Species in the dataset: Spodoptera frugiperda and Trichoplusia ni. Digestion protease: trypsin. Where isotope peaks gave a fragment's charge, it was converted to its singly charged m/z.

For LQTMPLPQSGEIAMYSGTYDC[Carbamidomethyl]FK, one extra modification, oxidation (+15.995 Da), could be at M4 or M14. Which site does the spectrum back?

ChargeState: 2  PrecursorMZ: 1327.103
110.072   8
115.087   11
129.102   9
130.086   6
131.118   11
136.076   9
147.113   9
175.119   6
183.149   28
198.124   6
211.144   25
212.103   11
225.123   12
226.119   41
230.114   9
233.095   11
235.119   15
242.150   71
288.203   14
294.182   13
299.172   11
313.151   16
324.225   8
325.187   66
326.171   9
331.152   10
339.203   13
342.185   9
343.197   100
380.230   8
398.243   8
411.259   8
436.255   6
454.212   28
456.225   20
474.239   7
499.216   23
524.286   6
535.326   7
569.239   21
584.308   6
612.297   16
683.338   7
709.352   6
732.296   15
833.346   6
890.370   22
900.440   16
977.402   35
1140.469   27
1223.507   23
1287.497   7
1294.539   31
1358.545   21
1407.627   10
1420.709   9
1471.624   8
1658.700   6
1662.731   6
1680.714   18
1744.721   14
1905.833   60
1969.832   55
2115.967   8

Ion(s) y11 at 1358.545, y15 at 1744.721 and y17 at 1969.832: match for M14, no match for M4. It is on M14, making the peptide LQTMPLPQSGEIAM[Oxidation]YSGTYDC[Carbamidomethyl]FK.

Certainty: very strong
Fragment ions:
- y1-H2O, 129.102
- y1-NH3, 130.086
- imm(Y), 136.076
- y1, 147.113
- int(PL-CO), 183.149
- int(PQ-CO), 198.124
- int(PL), 211.144
- int(QT-H2O), 212.103
- b2-NH3, 225.123
- int(PQ), 226.119
- int(QT), 230.114
- int(TM), 233.095
- b2, 242.150
- y2, 294.182
- int(PQS), 313.151
- b3-H2O, 325.187
- b3-NH3, 326.171
- int(LPQ), 339.203
- int(MPL), 342.185
- b3, 343.197
- int(PLPQ), 436.255
- y3, 454.212
- b4-H2O, 456.225
- b4, 474.239
- int(PQSGE), 499.216
- y4, 569.239
- int(PQSGEI), 612.297
- y5, 732.296
- y6, 833.346
- y7, 890.370
- y8, 977.402
- y9, 1140.469
- y10-CH4SO, 1223.507
- y10, 1287.497
- y11-CH4SO, 1294.539
- y11, 1358.545
- y12-CH4SO, 1407.627
- y12, 1471.624
- y15-CH4SO, 1680.714
- y15, 1744.721
- y17-CH4SO, 1905.833
- y17, 1969.832
- y19-CH4SO, 2115.967